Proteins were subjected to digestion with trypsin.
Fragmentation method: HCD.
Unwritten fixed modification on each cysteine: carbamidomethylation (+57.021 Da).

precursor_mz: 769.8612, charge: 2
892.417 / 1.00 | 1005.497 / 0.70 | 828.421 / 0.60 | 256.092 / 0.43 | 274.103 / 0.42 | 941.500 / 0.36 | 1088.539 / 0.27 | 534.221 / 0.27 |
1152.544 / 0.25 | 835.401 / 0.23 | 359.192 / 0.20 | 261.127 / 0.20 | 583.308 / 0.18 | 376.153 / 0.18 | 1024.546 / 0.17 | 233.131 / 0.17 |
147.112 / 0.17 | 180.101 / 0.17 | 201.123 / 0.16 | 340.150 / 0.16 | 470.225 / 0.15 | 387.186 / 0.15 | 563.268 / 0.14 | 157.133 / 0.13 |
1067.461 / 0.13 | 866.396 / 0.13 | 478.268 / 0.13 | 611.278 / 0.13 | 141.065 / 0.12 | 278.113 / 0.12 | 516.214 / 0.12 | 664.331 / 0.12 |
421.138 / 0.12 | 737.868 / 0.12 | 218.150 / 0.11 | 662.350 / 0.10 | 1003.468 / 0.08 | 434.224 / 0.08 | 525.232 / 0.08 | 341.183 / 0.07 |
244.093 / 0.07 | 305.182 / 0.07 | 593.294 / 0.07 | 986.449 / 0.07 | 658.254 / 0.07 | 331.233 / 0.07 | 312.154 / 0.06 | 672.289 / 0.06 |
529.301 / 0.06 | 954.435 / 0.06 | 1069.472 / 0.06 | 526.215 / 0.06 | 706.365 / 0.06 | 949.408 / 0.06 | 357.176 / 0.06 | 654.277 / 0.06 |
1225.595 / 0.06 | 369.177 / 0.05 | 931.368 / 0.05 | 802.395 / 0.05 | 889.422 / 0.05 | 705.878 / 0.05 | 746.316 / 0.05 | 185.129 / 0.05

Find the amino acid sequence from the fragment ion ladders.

Precursor m/z = 769.8612, charge = 2+, neutral mass = 1537.708 Da.

Reading the y ions from the C-terminus, with water plus a proton (19.018) as the start:
y1 147.112: +128.094 = K
y2 218.150: +71.038 = A
y3 331.233: +113.083 = L/I
y4 478.268: +147.035 = M(+15.99)
y5 593.294: +115.026 = D
y6 664.331: +71.037 = A
y8 835.401: +171.070 = perhaps G + N (order unknown)
y9 892.417: +57.016 = G
y10 1005.497: +113.080 = L/I
y11 1152.544: +147.047 = M(+15.99)
From the last y ion to the intact peptide (MH+): 386.17 = an unassigned stretch

b series from the N-terminal end, starting value H+ (1.007):
b(n) 274.103: +273.096 = perhaps C(+57.02) + L/I, or S + W (order unknown)
b(n) 387.186: +113.083 = L/I
b(n) 534.221: +147.035 = M(+15.99)

The steps fix <gap 273.096>LM(+15.99)LG<gap 171.070>ADM(+15.99)LAK, where a mass stands for residues that they leave open. L is written for L/I.

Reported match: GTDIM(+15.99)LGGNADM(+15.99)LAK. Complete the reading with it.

Gap 273.096 -> GTD (273.096)
Gap 171.070 -> GN (171.064)
Total: 1537.712 Da calculated, 1537.708 Da from the precursor.

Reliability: secure
Interpreted peaks: 892.417 (y(9)) | 1005.497 (y(10)) | 828.421 (y(9)-CH4SO) | 256.092 (b(3)-H2O) | 274.103 (b(3)) | 941.500 (y(10)-CH4SO) | 1088.539 (y(11)-CH4SO) | 534.221 (b(5)) | 1152.544 (y(11)) | 835.401 (y(8)) | 359.192 (a(4)) | 261.127 (IM(+15.99) internal) | 583.308 (b(6)-CH4SO) | 376.153 (DIM(+15.99) internal) | 233.131 (IM(+15.99)-CO internal) | 147.112 (y(1)) | 201.123 (y(2)-NH3) | 470.225 (b(5)-CH4SO) | 387.186 (b(4)) | 157.133 (LA-CO internal) | 478.268 (y(4)) | 141.065 (b(2)-H2O) | 516.214 (b(5)-H2O) | 664.331 (y(6)) | 218.150 (y(2)) | 593.294 (y(5)) | 331.233 (y(3)) | 369.177 (b(4)-H2O) | 185.129 (LA internal)
Likely co-fragmented peptide: QDIADEYNYQNSGM(+15.99)VEEGTK [z=3] - 244.093 (b(2)) | 305.182 (y(3)) | 357.176 (b(3)) | 434.224 (y(4)) | 563.268 (y(5)) | 1067.461 (y(10))